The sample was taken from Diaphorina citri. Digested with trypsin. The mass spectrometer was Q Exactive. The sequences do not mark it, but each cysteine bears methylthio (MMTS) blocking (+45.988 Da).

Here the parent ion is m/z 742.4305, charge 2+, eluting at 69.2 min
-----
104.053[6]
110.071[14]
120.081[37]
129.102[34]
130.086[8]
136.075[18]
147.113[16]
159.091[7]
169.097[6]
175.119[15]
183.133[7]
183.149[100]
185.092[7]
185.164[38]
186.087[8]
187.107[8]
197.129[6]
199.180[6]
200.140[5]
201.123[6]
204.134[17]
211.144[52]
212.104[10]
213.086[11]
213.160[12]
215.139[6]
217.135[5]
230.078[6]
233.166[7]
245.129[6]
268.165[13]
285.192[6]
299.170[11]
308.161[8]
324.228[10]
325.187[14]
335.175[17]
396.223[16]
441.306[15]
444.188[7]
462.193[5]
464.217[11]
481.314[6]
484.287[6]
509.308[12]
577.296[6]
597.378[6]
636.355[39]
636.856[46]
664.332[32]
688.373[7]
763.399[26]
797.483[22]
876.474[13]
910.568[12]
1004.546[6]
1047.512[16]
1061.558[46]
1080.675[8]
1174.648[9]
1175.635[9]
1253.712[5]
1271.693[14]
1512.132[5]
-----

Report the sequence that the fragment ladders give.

The precursor ion (m/z 742.4305, charge 2+) has a neutral mass of 1482.846 Da.

y series, reading in from the C-terminus, initial value water plus a proton (19.018):
y1 147.113: +128.095 = K
y2 204.134: +57.021 = G
y3 335.175: +131.041 = M
y4 464.217: +129.042 = E
y5 577.296: +113.079 = L/I
y6 664.332: +87.036 = S
y7 763.399: +99.067 = V
y8 876.474: +113.075 = L/I
y9 1004.546: +128.072 = Q
y10 1061.558: +57.012 = G
y11 1174.648: +113.090 = L/I
y12 1271.693: +97.045 = P
Delta (MH+ - last y): 212.16 = a gap (could be L/I + V, in either order)

Together the steps give (212.16 Da)PLGQLVSLEMGK, with each open stretch written as its mass. Read L as L or I.

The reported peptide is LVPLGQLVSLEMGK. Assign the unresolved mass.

- LV: calculated 212.152, observed 212.16
Total: 1482.848 Da calculated, 1482.846 Da from the precursor.

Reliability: 0.99
Fragment annotation: 636.856 = y12^2 M+1 | 1061.558 = y10 | 636.355 = y12^2 | 185.164 = a2 | 129.102 = y1-18 | 664.332 = y6 | 763.399 = y7 | 204.134 = y2 | 335.175 = y3 | 396.223 = internal-PLGQ | 147.113 = y1 | 1271.693 = y12 | 268.165 = internal-PLG | 876.474 = y8 | 509.308 = internal-PLGQL | 213.160 = b2 | 299.170 = internal-LGQ | 464.217 = y4 | 1174.648 = y11 | 187.107 = y2-17 | 130.086 = y1-17 | 577.296 = y5 | 1004.546 = y9 | 104.053 = imm. M